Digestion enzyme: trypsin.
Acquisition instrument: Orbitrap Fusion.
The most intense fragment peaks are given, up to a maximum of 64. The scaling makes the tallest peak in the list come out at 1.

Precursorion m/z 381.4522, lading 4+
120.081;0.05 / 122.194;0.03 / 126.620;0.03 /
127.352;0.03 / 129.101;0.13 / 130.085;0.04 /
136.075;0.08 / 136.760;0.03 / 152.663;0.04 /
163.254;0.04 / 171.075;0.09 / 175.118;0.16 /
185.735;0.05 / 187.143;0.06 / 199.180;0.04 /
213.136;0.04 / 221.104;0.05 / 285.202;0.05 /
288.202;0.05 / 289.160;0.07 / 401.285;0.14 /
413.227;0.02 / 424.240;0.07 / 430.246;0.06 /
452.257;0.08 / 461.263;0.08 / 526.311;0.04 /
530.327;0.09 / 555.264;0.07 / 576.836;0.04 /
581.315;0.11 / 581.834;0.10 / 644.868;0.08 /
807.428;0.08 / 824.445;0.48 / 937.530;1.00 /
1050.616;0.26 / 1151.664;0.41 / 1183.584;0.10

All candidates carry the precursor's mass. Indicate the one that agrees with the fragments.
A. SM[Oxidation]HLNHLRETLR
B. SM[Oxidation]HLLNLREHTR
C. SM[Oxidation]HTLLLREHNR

C; SM[Oxidation]HTLLLREHNR.

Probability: 99%
Fragment annotation: 171.08 [b2-CH4SO]; 175.12 [y1]; 289.16 [y2]; 430.25 [y10³⁺]; 555.26 [y4]; 644.87 [y10²⁺]; 807.43 [y6-NH3]; 824.45 [y6]; 937.53 [y7]; 1050.62 [y8]; 1151.66 [y9]